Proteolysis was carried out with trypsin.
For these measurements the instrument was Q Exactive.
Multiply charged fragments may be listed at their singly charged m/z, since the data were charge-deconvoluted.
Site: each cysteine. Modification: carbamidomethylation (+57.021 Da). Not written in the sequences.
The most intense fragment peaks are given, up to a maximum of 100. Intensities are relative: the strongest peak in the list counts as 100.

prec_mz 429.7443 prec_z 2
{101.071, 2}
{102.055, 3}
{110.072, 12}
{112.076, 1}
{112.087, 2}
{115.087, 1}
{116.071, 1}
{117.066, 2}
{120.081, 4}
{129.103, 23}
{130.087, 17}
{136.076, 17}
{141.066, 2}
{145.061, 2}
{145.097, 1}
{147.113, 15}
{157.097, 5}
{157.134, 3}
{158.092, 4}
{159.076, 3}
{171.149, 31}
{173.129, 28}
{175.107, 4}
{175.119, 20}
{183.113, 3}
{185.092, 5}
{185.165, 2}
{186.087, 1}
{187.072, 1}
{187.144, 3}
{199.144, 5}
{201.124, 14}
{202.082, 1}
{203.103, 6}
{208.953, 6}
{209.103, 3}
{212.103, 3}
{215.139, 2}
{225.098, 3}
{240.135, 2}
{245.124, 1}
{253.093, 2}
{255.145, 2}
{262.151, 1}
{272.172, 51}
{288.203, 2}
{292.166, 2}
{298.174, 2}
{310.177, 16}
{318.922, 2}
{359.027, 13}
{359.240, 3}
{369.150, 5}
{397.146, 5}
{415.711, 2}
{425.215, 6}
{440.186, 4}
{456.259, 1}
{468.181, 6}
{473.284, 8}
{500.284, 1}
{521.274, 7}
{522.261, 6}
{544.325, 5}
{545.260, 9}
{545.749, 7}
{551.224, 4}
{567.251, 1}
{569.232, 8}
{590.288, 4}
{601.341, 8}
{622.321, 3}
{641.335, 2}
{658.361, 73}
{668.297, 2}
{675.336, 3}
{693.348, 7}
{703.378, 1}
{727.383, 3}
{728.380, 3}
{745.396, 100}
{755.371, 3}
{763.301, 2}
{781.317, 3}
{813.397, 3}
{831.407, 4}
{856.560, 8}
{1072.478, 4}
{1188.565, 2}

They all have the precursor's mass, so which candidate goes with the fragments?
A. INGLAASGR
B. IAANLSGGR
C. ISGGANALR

Option C. Matched b and y fragment ions: 2 for A, 2 for B and 9 for C.

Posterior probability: 0.99
Fragment assignments:
112.087,imm(R-NH3)
117.066,SG-CO internal
145.061,SG internal
158.092,y1-NH3+
173.129,a2+
175.119,y1+
183.113,b2-H2O+
186.087,AN internal
201.124,b2+
202.082,SGG internal
240.135,b3-H2O+
288.203,y2+
359.240,y3+
456.259,y4-NH3+
473.284,y4+
544.325,y5+
601.341,y6+
641.335,y7-NH3+
658.361,y7+
727.383,y8-H2O+
728.380,y8-NH3+
745.396,y8+